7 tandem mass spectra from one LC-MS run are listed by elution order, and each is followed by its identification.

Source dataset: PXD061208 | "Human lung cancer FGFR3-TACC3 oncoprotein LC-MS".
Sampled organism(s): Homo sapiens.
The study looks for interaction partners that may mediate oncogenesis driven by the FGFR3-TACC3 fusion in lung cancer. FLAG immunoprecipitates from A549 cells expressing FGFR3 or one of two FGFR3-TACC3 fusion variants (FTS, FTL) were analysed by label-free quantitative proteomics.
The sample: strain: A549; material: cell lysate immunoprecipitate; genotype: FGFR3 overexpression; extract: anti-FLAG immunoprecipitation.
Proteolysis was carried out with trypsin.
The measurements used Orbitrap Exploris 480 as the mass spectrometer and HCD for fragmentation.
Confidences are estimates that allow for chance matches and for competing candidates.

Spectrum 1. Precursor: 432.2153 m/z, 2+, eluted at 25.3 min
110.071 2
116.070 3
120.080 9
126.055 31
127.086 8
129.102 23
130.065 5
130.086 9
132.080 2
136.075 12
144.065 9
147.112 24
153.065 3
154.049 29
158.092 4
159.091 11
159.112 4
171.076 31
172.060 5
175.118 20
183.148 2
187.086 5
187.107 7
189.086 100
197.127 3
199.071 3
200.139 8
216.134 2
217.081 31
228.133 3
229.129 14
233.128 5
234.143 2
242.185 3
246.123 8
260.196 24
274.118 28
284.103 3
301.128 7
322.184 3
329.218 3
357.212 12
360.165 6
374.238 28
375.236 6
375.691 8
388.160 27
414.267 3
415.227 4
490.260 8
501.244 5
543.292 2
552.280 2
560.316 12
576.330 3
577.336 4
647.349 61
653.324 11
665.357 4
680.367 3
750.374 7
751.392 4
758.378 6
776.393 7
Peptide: SESWNLK
Match confidence: secure, 99%
PTMs: none
Formula: C38H58N10O13
Monoisotopic mass: 862.4185 Da
Ion assignments:
110.071 2 ?
116.070 3 ?
120.080 9 ?
126.055 31 ?
127.086 8 ?
129.102 23 y1-H2O+
130.065 5 ?
130.086 9 y1-NH3+
132.080 2 ?
136.075 12 ?
144.065 9 ?
147.112 24 y1+
153.065 3 ?
154.049 29 ?
158.092 4 ?
159.091 11 immonium W
159.112 4 ?
171.076 31 ?
172.060 5 ?
175.118 20 ?
183.148 2 ?
187.086 5 ?
187.107 7 ?
189.086 100 a2+
197.127 3 ?
199.071 3 b2-H2O+
200.139 8 int(NL-CO)
216.134 2 ?
217.081 31 b2+
228.133 3 int(NL)
229.129 14 ?
233.128 5 ?
234.143 2 ?
242.185 3 y2-H2O+
246.123 8 int(SW-CO)
260.196 24 y2+
274.118 28 int(SW)
284.103 3 ?
301.128 7 int(WN)
322.184 3 ?
329.218 3 ?
357.212 12 y3-NH3+
360.165 6 ?
374.238 28 y3+
375.236 6 ?
375.691 8 ?
388.160 27 int(SWN)
414.267 3 ?
415.227 4 ?
490.260 8 ?
501.244 5 int(SWNL)
543.292 2 y4-NH3+
552.280 2 ?
560.316 12 y4+
576.330 3 ?
577.336 4 ?
647.349 61 y5+
653.324 11 ?
665.357 4 ?
680.367 3 ?
750.374 7 ?
751.392 4 ?
758.378 6 y6-H2O+
776.393 7 y6+
Probably co-isolated: LPYDVTR (2+, m/z 432.23): y1+ 175.118, y3+ 375.236, y4+ 490.260, y5+ 653.324, y6+ 750.374

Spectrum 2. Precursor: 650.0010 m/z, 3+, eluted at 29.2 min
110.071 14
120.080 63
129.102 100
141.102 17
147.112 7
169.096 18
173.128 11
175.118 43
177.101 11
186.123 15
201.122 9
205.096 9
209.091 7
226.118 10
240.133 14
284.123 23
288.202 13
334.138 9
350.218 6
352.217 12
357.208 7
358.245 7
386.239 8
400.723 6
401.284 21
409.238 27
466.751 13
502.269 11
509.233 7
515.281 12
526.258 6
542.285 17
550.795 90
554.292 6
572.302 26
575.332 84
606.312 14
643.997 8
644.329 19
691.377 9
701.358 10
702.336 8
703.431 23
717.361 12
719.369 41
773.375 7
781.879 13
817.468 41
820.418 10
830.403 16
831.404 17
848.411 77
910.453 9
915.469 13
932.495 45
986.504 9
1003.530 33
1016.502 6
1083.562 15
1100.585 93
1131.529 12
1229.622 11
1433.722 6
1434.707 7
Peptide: KGTVEGFEPADNKC[+71.0371]LLR
Match confidence: probable, 90%
Ion assignments:
110.071 14 ?
120.080 63 immonium F
129.102 100 ?
141.102 17 ?
147.112 7 ?
169.096 18 b2-NH3+
173.128 11 int(TV-CO)
175.118 43 y1+
177.101 11 int(GF-CO)
186.123 15 b2+
201.122 9 int(TV)
205.096 9 int(GF)
209.091 7 ?
226.118 10 ?
240.133 14 ?
284.123 23 int(PAD)
288.202 13 y2+
334.138 9 int(EGF)
350.218 6 ?
352.217 12 y5++
357.208 7 ?
358.245 7 a4+
386.239 8 b4+
400.723 6 y6-NH3++
401.284 21 y3+
409.238 27 y6++
466.751 13 y7++
502.269 11 y8++
509.233 7 ?
515.281 12 b5+
526.258 6 int(PADNK)
542.285 17 y9-NH3++
550.795 90 y9++
554.292 6 b6-H2O+
572.302 26 b6+
575.332 84 y4+
606.312 14 y10-H2O++
643.997 8 parent-H2O+++
644.329 19 parent-NH3+++
691.377 9 a7+
701.358 10 b7-H2O+
702.336 8 ?
703.431 23 y5+
717.361 12 y12++
719.369 41 b7+
773.375 7 y13-NH3++
781.879 13 y13++
817.468 41 y6+
820.418 10 a8+
830.403 16 b8-H2O+
831.404 17 b8-H2O+ 13C
848.411 77 b8+
910.453 9 y16++
915.469 13 y7-NH3+
932.495 45 y7+
986.504 9 y8-NH3+
1003.530 33 y8+
1016.502 6 b10+
1083.562 15 y9-NH3+
1100.585 93 y9+
1131.529 12 b11+
1229.622 11 y10+
1433.722 6 y12+
1434.707 7 ?

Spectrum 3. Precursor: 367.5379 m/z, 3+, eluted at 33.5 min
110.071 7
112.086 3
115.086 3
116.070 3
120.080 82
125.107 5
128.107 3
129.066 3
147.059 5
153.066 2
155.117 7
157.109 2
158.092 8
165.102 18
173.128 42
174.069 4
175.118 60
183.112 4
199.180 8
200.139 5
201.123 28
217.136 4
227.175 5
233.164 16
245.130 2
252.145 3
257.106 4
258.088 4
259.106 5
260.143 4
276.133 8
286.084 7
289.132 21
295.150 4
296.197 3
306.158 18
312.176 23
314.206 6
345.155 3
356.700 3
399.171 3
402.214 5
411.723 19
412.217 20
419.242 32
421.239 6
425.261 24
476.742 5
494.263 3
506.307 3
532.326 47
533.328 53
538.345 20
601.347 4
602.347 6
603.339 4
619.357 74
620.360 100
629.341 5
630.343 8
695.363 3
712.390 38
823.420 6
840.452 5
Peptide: LFQC[+71.0371]LLHR
Match confidence: probable, 90%
Ion assignments:
110.071 7 immonium H
112.086 3 immonium R-NH3
115.086 3 ?
116.070 3 ?
120.080 82 immonium F
125.107 5 ?
128.107 3 ?
129.066 3 ?
147.059 5 ?
153.066 2 ?
155.117 7 ?
157.109 2 y1-H2O+
158.092 8 y1-NH3+
165.102 18 ?
173.128 42 ?
174.069 4 ?
175.118 60 y1+
183.112 4 ?
199.180 8 ?
200.139 5 ?
201.123 28 ?
217.136 4 ?
227.175 5 ?
233.164 16 a2+
245.130 2 ?
252.145 3 ?
257.106 4 ?
258.088 4 ?
259.106 5 ?
260.143 4 ?
276.133 8 ?
286.084 7 ?
289.132 21 ?
295.150 4 y2-NH3+
296.197 3 ?
306.158 18 ?
312.176 23 y2+
314.206 6 ?
345.155 3 ?
356.700 3 y5++
399.171 3 ?
402.214 5 ?
411.723 19 ?
412.217 20 y6-NH3++
419.242 32 ?
421.239 6 ?
425.261 24 y3+
476.742 5 ?
494.263 3 y7++
506.307 3 ?
532.326 47 ?
533.328 53 ?
538.345 20 y4+
601.347 4 ?
602.347 6 ?
603.339 4 ?
619.357 74 ?
620.360 100 ?
629.341 5 ?
630.343 8 ?
695.363 3 y5-NH3+
712.390 38 y5+
823.420 6 y6-NH3+
840.452 5 y6+

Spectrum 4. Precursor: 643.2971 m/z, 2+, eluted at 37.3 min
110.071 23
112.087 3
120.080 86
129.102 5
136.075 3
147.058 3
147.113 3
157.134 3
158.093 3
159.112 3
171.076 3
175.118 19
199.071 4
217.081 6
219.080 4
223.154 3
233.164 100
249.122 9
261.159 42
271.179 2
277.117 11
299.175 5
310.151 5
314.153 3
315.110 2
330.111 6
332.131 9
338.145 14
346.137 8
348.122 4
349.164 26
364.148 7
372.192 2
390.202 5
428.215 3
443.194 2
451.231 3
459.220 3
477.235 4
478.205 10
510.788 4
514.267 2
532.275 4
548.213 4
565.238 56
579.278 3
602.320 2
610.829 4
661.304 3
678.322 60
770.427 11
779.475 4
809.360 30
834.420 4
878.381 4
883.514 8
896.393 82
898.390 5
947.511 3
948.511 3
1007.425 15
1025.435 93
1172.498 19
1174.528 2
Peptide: LFESMLSEC[+71.0371]R
Match confidence: probable, 90%
Ion assignments:
110.071 23 ?
112.087 3 immonium R-NH3
120.080 86 immonium F
129.102 5 ?
136.075 3 ?
147.058 3 ?
147.113 3 ?
157.134 3 ?
158.093 3 y1-NH3+
159.112 3 ?
171.076 3 ?
175.118 19 y1+
199.071 4 int(ES-H2O)
217.081 6 int(ES)
219.080 4 int(SM)
223.154 3 ?
233.164 100 a2+
249.122 9 int(FE-CO)
261.159 42 b2+
271.179 2 ?
277.117 11 int(FE)
299.175 5 ?
310.151 5 ?
314.153 3 ?
315.110 2 ?
330.111 6 int(ESM-H2O)
332.131 9 ?
338.145 14 ?
346.137 8 int(FES-H2O)
348.122 4 int(ESM)
349.164 26 y2+
364.148 7 int(FES)
372.192 2 b3-H2O+
390.202 5 b3+
428.215 3 ?
443.194 2 ?
451.231 3 ?
459.220 3 b4-H2O+
477.235 4 b4+
478.205 10 y3+
510.788 4 ?
514.267 2 ?
532.275 4 ?
548.213 4 y4-NH3+
565.238 56 y4+
579.278 3 ?
602.320 2 ?
610.829 4 ?
661.304 3 ?
678.322 60 y5+
770.427 11 ?
779.475 4 ?
809.360 30 y6+
834.420 4 ?
878.381 4 y7-H2O+
883.514 8 ?
896.393 82 y7+
898.390 5 ?
947.511 3 ?
948.511 3 ?
1007.425 15 y8-H2O+
1025.435 93 y8+
1172.498 19 y9+
1174.528 2 ?

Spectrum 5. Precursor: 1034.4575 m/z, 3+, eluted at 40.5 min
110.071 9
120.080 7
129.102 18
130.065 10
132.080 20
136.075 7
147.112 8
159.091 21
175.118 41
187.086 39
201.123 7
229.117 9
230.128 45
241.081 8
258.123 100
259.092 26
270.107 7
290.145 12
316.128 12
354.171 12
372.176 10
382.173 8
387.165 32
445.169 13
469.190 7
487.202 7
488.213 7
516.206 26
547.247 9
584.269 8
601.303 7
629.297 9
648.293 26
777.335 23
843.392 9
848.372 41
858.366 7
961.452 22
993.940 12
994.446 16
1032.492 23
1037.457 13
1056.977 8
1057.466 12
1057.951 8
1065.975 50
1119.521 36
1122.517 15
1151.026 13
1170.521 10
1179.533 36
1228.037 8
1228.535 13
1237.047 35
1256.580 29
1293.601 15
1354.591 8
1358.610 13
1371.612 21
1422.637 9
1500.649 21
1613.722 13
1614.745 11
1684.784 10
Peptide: AWEELDGGLGSC[+71.0371]QALEDHSALAETQEDR
Match confidence: probable, 90%
Ion assignments:
110.071 9 immonium H
120.080 7 ?
129.102 18 ?
130.065 10 ?
132.080 20 ?
136.075 7 ?
147.112 8 ?
159.091 21 immonium W
175.118 41 y1+
187.086 39 ?
201.123 7 int(LD-CO)
229.117 9 int(LD)
230.128 45 a2+
241.081 8 int(EE-H2O)
258.123 100 b2+
259.092 26 int(EE)
270.107 7 ?
290.145 12 y2+
316.128 12 int(WE)
354.171 12 ?
372.176 10 int(EEL)
382.173 8 ?
387.165 32 b3+
445.169 13 int(WEE)
469.190 7 ?
487.202 7 int(EELD)
488.213 7 a4+
516.206 26 b4+
547.247 9 y4+
584.269 8 ?
601.303 7 ?
629.297 9 b5+
648.293 26 y5+
777.335 23 y6+
843.392 9 ?
848.372 41 y7+
858.366 7 b8+
961.452 22 y8+
993.940 12 y17++
994.446 16 y17++ 13C
1032.492 23 y9+
1037.457 13 y18++
1056.977 8 ?
1057.466 12 y19-NH3++
1057.951 8 ?
1065.975 50 y19++
1119.521 36 y10+
1122.517 15 y20++
1151.026 13 y21++
1170.521 10 y22-H2O++
1179.533 36 y22++
1228.037 8 y23-H2O++
1228.535 13 y23-NH3++
1237.047 35 y23++
1256.580 29 y11+
1293.601 15 y24++
1354.591 8 y12-NH3+
1358.610 13 ?
1371.612 21 y12+
1422.637 9 y26++
1500.649 21 y13+
1613.722 13 y14+
1614.745 11 ?
1684.784 10 y15+

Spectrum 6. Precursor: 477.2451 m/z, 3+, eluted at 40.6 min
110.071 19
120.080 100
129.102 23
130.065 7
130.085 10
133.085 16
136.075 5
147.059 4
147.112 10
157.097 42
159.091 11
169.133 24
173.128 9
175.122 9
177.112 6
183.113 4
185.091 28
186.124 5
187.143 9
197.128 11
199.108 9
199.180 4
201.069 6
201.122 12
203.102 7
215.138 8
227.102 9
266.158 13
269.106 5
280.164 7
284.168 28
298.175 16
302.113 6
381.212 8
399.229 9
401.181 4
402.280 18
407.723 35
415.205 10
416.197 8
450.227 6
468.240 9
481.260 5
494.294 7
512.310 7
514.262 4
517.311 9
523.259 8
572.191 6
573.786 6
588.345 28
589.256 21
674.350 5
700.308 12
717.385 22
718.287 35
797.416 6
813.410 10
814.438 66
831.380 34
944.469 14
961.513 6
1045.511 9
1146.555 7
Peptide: SPVTTLLEC[+71.0371]MHK
Match confidence: probable, 90%
Ion assignments:
110.071 19 immonium H
120.080 100 ?
129.102 23 y1-H2O+
130.065 7 ?
130.085 10 y1-NH3+
133.085 16 ?
136.075 5 ?
147.059 4 ?
147.112 10 y1+
157.097 42 a2+
159.091 11 ?
169.133 24 ?
173.128 9 ?
175.122 9 ?
177.112 6 ?
183.113 4 ?
185.091 28 b2+
186.124 5 ?
187.143 9 ?
197.128 11 ?
199.108 9 ?
199.180 4 ?
201.069 6 ?
201.122 12 ?
203.102 7 ?
215.138 8 ?
227.102 9 ?
266.158 13 y2-H2O+
269.106 5 ?
280.164 7 int(PVT-H2O)
284.168 28 y2+
298.175 16 int(PVT)
302.113 6 ?
381.212 8 ?
399.229 9 ?
401.181 4 ?
402.280 18 ?
407.723 35 ?
415.205 10 y3+
416.197 8 y6++
450.227 6 ?
468.240 9 b5-H2O+
481.260 5 ?
494.294 7 ?
512.310 7 ?
514.262 4 y8-H2O++
517.311 9 ?
523.259 8 y8++
572.191 6 int(EC[+71.0371]MH)
573.786 6 y9++
588.345 28 ?
589.256 21 y4+
674.350 5 ?
700.308 12 ?
717.385 22 ?
718.287 35 y5+
797.416 6 ?
813.410 10 ?
814.438 66 ?
831.380 34 y6+
944.469 14 y7+
961.513 6 ?
1045.511 9 y8+
1146.555 7 b10+

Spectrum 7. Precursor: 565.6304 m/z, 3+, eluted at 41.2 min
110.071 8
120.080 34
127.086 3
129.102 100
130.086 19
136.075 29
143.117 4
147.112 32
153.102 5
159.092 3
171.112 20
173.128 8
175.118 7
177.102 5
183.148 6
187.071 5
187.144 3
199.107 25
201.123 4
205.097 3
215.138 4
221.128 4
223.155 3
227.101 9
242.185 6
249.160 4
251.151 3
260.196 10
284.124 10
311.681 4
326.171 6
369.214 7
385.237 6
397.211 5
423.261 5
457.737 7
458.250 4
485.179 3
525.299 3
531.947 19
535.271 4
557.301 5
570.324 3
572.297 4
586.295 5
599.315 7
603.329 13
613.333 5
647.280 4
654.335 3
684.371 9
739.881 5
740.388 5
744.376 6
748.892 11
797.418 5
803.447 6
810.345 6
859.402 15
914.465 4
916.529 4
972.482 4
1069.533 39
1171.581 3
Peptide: TPEGLKPLDC[+71.0371]FYLK
Match confidence: probable, 90%
Ion assignments:
110.071 8 ?
120.080 34 immonium F
127.086 3 ?
129.102 100 y1-H2O+
130.086 19 y1-NH3+
136.075 29 immonium Y
143.117 4 ?
147.112 32 y1+
153.102 5 ?
159.092 3 ?
171.112 20 a2+
173.128 8 ?
175.118 7 ?
177.102 5 ?
183.148 6 ?
187.071 5 int(EG)
187.144 3 ?
199.107 25 b2+
201.123 4 ?
205.097 3 ?
215.138 4 ?
221.128 4 ?
223.155 3 ?
227.101 9 int(PE)
242.185 6 y2-H2O+
249.160 4 ?
251.151 3 ?
260.196 10 y2+
284.124 10 int(PEG)
311.681 4 ?
326.171 6 int(PLD)
369.214 7 ?
385.237 6 ?
397.211 5 ?
423.261 5 y3+
457.737 7 ?
458.250 4 ?
485.179 3 ?
525.299 3 int(PEGLK)
531.947 19 y13+++
535.271 4 y8++
557.301 5 ?
570.324 3 y4+
572.297 4 ?
586.295 5 ?
599.315 7 y9++
603.329 13 ?
613.333 5 ?
647.280 4 int(PLDC[+71.0371]F)
654.335 3 ?
684.371 9 y11++
739.881 5 y12-H2O++
740.388 5 y12-H2O++ 13C
744.376 6 y5+
748.892 11 y12++
797.418 5 y13++
803.447 6 ?
810.345 6 int(PLDC[+71.0371]FY)
859.402 15 y6+
914.465 4 ?
916.529 4 ?
972.482 4 y7+
1069.533 39 y8+
1171.581 3 ?